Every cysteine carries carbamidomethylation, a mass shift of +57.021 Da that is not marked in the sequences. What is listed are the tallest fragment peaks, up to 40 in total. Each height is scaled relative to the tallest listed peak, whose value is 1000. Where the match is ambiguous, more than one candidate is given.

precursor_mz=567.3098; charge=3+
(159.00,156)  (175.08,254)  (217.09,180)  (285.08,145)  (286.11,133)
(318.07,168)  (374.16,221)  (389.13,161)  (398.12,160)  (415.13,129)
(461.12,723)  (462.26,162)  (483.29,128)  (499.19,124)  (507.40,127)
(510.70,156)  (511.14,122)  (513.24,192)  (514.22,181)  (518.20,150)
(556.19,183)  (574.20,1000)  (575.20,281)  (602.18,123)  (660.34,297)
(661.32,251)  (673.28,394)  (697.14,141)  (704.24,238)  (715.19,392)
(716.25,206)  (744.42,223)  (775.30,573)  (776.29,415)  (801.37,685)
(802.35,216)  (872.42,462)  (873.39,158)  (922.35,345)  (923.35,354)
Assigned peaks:
175.08  y(1)+
285.08  y(2)-H2O+
318.07  b(3)+
374.16  y(3)+
415.13  b(9)++
461.12  y(4)+
462.26  y(4)+ 13C
556.19  y(5)-H2O+
574.20  y(5)+
575.20  y(5)+ 13C
602.18  b(7)+
673.28  y(6)+
715.19  b(8)+
716.25  b(8)+ 13C
744.42  y(7)+
801.37  y(8)+
802.35  y(8)+ 13C
872.42  y(9)+
873.39  y(9)+ 13C
ID: MADLGGGLLAGAVLSAQR
Confidence in the match: 99%
Calculated monoisotopic mass: 1698.9087 Da
Share of listed intensity explained: 57%
Bond coverage: 11 of 17
Protein match: Coproporphyrinogen III oxidase (Tery_2218, Q112X7)
Residues: 193-210
Organism: Trichodesmium erythraeum
Neutral mass: 1698.908 Da
Residues the ladder does not order: M1-D3, L4-G7, A16-Q17

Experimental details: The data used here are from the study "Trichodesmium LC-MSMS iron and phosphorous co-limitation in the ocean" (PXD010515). The sample under study is from Trichodesmium erythraeum IMS101. Trichodesmium erythraeum IMS101 was grown under replete, iron-limited, phosphorus-limited and Fe/P co-limited conditions. Cell lines had been selected under 380 or 750 ppm CO2 for about 7 years. The study compares label-free proteomes across nutrient and CO2 treatments with three biological replicates each. Sample details: strain: IMS101. The protein sample was treated with trypsin for digestion. Instrument | Orbitrap Fusion. Expect fragment mass errors of up to 0.5 m/z.